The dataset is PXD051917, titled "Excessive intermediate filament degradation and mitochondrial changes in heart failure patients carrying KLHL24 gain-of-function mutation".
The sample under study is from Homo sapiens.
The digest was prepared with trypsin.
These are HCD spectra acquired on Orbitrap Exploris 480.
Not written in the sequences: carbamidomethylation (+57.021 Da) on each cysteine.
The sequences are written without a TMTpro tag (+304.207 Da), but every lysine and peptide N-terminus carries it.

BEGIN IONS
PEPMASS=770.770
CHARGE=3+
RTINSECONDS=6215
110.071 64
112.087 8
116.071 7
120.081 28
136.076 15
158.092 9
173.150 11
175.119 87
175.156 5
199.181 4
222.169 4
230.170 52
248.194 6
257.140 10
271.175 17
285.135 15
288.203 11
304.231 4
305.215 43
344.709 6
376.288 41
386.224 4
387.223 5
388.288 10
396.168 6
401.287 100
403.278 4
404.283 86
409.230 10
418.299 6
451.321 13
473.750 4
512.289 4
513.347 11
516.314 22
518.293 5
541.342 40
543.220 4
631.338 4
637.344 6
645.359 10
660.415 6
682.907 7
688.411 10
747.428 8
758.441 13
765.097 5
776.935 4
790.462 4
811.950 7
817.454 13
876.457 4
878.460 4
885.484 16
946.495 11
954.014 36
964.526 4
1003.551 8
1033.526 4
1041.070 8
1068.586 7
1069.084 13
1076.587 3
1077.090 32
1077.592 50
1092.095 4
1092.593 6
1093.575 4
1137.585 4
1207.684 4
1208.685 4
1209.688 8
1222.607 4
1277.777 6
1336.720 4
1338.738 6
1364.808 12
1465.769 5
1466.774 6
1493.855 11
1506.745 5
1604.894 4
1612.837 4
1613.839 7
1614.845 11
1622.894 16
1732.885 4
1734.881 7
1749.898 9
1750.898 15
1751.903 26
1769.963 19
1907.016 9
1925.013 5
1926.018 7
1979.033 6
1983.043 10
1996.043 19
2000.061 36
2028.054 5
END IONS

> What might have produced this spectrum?
- VHFEESSKLEDLLR 99%

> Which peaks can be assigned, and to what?
110.071 = immonium H, 112.087 = immonium R-NH3, 120.081 = immonium F, 158.092 = y(1)-NH3, 175.119 = y(1), 257.140 = HF-CO internal, 271.175 = b(2)++, 285.135 = HF internal, 288.203 = y(2), 305.215 = tag ion, 344.709 = b(3)++, 376.288 = a(1), 401.287 = y(3), 404.283 = b(1), 409.230 = b(4)++, 473.750 = b(5)++, 513.347 = a(2), 516.314 = y(4), 541.342 = b(2), 543.220 = HFEE internal, 645.359 = y(5), 660.415 = a(3), 682.907 = y(9)++, 688.411 = b(3), 747.428 = y(10)++, 758.441 = y(6), 765.097 = precursor-NH3+++, 776.935 = b(8)++, 790.462 = KLED internal, 811.950 = y(11)++, 817.454 = b(4), 885.484 = y(12)++, 946.495 = b(5), 954.014 = y(13)++, 1033.526 = b(6), 1277.777 = y(8), 1364.808 = y(9), 1493.855 = y(10), 1604.894 = y(11)-H2O, 1622.894 = y(11), 1769.963 = y(12), 1907.016 = y(13)

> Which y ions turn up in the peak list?
y1, y2, y3, y4, y5, y6, y8, y9, y10, y11, y12 and y13.

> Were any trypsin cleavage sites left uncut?
Missed sites: 1, after K8.

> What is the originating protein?
X-ray repair cross-complementing protein 6 (XRCC6, P12956), residues 231 to 244.

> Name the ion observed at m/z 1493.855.
That peak, m/z 1493.855, is y(10): the last 10 residues (ESSKLEDLLR), charge 1+.